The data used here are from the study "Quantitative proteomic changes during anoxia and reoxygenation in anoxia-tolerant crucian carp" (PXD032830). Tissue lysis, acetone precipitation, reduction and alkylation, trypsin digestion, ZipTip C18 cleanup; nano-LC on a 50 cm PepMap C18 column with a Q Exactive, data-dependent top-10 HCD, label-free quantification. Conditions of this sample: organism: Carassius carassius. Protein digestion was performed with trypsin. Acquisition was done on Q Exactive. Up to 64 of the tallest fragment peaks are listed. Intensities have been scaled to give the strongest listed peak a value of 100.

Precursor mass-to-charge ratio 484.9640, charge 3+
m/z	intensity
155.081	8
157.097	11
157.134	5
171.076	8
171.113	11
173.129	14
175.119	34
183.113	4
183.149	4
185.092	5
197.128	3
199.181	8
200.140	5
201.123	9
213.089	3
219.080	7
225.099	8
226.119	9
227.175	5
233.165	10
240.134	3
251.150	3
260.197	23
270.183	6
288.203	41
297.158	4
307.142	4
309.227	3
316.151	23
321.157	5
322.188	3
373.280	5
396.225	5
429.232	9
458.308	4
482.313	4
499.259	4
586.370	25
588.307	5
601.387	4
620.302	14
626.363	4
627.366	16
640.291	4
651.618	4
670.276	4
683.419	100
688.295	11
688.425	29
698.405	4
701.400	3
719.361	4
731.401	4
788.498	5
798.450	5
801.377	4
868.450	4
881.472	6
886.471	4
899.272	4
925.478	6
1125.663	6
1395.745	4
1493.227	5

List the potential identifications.
AKKPGPSVSDLILK
Confidence: 99%

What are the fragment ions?
b2-NH3 (183.113); b2 (200.140); y2 (260.197); y3 (373.280); b5 (482.313); y5 (601.387); y12++ (627.366); y6 (688.425); y11 (1125.663)

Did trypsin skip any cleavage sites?
Missed sites: 1, after K2.

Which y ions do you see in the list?
y2, y3, y5, y6, y11 and y12.

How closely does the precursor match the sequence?
-0.7 ppm, based on a calculated m/z of 484.9643.

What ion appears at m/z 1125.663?
The identity of the m/z 1125.663 peak is y11: the last 11 residues (PGPSVSDLILK), charge 1+.